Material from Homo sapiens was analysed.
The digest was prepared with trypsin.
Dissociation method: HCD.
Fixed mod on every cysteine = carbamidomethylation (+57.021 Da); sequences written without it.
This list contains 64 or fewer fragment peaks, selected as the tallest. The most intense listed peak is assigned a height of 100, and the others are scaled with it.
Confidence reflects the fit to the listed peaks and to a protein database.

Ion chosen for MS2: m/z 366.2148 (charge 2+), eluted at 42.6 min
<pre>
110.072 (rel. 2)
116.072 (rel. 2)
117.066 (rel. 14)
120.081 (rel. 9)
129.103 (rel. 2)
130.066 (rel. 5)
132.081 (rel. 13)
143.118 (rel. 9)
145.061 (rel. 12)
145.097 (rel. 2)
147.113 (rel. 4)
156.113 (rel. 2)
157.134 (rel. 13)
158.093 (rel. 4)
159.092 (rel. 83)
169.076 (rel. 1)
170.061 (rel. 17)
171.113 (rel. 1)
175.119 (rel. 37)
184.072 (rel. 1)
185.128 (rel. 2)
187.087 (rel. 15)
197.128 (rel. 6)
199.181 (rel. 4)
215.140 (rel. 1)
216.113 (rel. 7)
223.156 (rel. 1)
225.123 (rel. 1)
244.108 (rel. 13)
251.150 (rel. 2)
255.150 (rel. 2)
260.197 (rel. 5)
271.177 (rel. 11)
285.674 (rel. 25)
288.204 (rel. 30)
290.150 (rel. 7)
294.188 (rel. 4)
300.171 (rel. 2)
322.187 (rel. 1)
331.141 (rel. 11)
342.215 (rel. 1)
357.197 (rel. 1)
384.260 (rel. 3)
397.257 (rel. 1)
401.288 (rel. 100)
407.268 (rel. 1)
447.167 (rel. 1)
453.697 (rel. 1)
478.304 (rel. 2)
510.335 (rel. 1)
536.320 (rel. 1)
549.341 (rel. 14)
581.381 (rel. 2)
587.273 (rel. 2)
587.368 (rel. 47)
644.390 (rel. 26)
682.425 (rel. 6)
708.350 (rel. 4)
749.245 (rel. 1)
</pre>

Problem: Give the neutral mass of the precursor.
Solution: That works out to 730.415 Da: (m/z − 1.00728) × 2.

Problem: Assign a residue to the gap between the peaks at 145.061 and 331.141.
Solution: The gap is 186.080, which matches tryptophan (W), residue mass 186.079.

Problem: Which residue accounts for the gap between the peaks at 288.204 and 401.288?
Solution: Delta = 113.084; match: leucine or isoleucine (L/I) (residue mass 113.084).

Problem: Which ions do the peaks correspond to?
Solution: 175.119 [y1 +R], 288.204 [y2 +L], 401.288 [y3 +L], 587.368 [y4 +W], 294.188 [y4 2+], 644.390 [y5 +G], 145.061 [b2 +SG], 331.141 [b3 +W], 158.093 [y1-NH3], 271.177 [y2-NH3], 384.260 [y3-NH3], 285.674 [y4-NH3 2+], 117.066 [a2], 216.113 [int(GW-CO)], 244.108 [int(GW)], 300.171 [int(WL)], 159.092 [imm W]

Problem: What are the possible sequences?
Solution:
1. SGWLLR (prob. 0.98)

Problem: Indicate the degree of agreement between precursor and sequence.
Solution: m/z calculated: 366.2136. Resulting error: +3.3 ppm.